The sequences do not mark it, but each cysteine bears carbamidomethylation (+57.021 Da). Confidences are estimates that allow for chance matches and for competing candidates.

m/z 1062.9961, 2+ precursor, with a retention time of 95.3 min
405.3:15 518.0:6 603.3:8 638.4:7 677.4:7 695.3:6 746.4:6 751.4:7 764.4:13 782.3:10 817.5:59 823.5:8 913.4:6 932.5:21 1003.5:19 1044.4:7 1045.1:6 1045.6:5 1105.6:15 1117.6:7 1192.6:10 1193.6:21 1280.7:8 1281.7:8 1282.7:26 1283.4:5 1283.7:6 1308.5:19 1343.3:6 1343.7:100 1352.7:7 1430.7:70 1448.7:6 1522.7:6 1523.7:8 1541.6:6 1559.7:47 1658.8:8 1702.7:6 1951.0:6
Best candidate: MTSFVESPENADPTTLMVR
Assignment confidence: 99%
Modifications: none | Elemental formula: C90H145N23O32S2 | Monoisotopic mass: 2123.9867 Da | Mass error: -4.3 ppm | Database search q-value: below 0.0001 | Organism: Prymnesium parvum | Observed mass: 2123.978 Da | Order taken from the database: M1-F4, P8-E9, P13-L16, M17-V18
Fragment ions:
405.3,y3+
677.4,b6-H2O+
695.3,b6+
764.4,b7-H2O+
782.3,b7+
817.5,y7+
932.5,y8+
1003.5,y9+
1105.6,b10-NH3+
1117.6,y10+
1193.6,b11+
1280.7,a12+
1308.5,b12+
1343.7,y12+
1430.7,y13+
1541.6,y14-H2O+
1559.7,y14+
1658.8,y15+
1702.7,b16-H2O+
1951.0,b18+

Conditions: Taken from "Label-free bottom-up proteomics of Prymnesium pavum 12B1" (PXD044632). organism=Prymnesium parvum. Conditions of this sample: strain: 12B1; material: lyophilized cell pellet; extract: tryptic peptides (urea/SDS lysate). Enzyme used for proteolysis: trypsin. For these measurements the instrument was Orbitrap Fusion and fragmentation was done by CID. Fragment m/z values are accurate only to about 0.5.